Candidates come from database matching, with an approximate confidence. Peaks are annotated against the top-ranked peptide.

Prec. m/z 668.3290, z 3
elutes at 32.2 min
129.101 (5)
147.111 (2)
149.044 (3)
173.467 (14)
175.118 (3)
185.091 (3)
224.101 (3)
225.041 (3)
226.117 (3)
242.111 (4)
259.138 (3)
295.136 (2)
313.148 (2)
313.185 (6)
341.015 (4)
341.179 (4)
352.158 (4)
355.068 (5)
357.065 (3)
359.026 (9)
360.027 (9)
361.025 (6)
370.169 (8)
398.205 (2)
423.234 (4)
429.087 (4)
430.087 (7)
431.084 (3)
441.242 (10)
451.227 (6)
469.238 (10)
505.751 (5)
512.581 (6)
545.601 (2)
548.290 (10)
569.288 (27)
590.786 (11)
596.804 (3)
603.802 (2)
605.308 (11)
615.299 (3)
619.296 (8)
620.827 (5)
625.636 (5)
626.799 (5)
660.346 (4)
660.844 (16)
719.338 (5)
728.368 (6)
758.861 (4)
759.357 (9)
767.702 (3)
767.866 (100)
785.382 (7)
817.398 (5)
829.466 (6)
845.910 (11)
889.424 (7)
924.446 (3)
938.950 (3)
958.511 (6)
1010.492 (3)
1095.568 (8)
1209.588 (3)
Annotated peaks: 175.118 y1; 924.446 y10; 569.288 y12²⁺; 626.799 y13²⁺; 719.338 y15²⁺; 767.866 y16²⁺; 817.398 y17²⁺; 845.910 y18²⁺; 889.424 y19²⁺; 625.636 y20³⁺; 226.117 b3; 313.148 b4; 370.169 b5; 469.238 b6; 758.861 b17²⁺; 759.357 y16-NH3²⁺; 295.136 b4-H2O; 352.158 b5-H2O; 451.227 b6-H2O; 441.242 a6; 185.091 int. PS; 224.101 int. GPS-H2O; 242.111 int. GPS; 341.179 int. PSGV
Sequences that fit:
1) AGPSGVPGQDGRP[Oxidation]GPP[Oxidation]GPAGSR (0.30)
Precursor neutral mass: 2001.965 Da

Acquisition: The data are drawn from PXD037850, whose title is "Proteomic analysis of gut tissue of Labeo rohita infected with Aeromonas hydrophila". The analysed material came from Labeo rohita. Proteomic comparison of intestine tissue of Labeo rohita (rohu) infected with Aeromonas hydrophila versus PBS-injected controls, sampled 48 hours after challenge. Label-free discovery proteomics on four pooled samples per group, with targeted SRM validation. Sample details: material: intestine tissue; treatment: vehicle (PBS injection); time: 48 hours post infection. Peptides were produced with trypsin as the protease. Which instrument and fragmentation? Orbitrap Fusion and HCD.